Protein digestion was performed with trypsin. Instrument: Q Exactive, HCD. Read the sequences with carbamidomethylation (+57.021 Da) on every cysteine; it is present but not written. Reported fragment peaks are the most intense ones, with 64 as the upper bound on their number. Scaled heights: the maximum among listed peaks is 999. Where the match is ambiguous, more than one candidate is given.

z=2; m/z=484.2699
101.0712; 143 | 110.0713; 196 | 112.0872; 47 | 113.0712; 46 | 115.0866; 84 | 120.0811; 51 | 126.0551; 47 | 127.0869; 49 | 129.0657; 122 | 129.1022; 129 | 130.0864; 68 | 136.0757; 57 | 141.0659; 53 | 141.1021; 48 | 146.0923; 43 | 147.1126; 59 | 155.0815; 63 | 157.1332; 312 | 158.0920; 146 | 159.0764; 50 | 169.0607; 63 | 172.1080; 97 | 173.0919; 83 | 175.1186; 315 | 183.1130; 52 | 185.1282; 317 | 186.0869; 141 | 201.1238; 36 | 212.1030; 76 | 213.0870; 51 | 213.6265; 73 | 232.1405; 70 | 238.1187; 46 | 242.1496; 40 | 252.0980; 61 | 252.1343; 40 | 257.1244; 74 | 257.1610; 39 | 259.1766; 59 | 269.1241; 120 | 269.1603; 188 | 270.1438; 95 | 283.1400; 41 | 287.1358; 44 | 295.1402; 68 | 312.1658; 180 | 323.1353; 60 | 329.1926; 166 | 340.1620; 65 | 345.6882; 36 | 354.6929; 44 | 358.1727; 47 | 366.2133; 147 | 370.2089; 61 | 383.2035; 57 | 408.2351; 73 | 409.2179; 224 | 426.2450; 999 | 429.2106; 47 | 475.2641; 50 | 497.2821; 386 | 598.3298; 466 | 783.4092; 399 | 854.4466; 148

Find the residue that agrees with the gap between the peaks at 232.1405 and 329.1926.
Here the gap is 97.0521, a match for proline (P) with its residue mass of 97.0528.

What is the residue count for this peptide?
10 residues.

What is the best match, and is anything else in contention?
IAGQTAPPGR (99%)

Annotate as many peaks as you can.
101.0712: immonium Q | 112.0872: immonium R-NH3 | 127.0869: PG-CO internal | 129.0657: AG internal | 155.0815: PG internal | 157.1332: a2+ | 158.0920: y1-NH3+ | 173.0919: TA internal | 175.1186: y1+ | 185.1282: b2+ | 186.0869: GQ internal | 232.1405: y2+ | 242.1496: b3+ | 252.1343: PPG internal | 257.1244: AGQ internal | 269.1241: GQT-H2O internal | 270.1438: TAP internal | 287.1358: GQT internal | 312.1658: y3-NH3+ | 329.1926: y3+ | 354.6929: y7-H2O++ | 358.1727: AGQT internal | 370.2089: b4+ | 383.2035: y8-H2O++ | 408.2351: y4-H2O+ | 409.2179: y4-NH3+ | 426.2450: y4+ | 475.2641: p-H2O++ | 497.2821: y5+ | 598.3298: y6+ | 783.4092: y8+ | 854.4466: y9+

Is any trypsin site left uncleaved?
None were missed.

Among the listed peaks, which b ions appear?
b2, b3 and b4.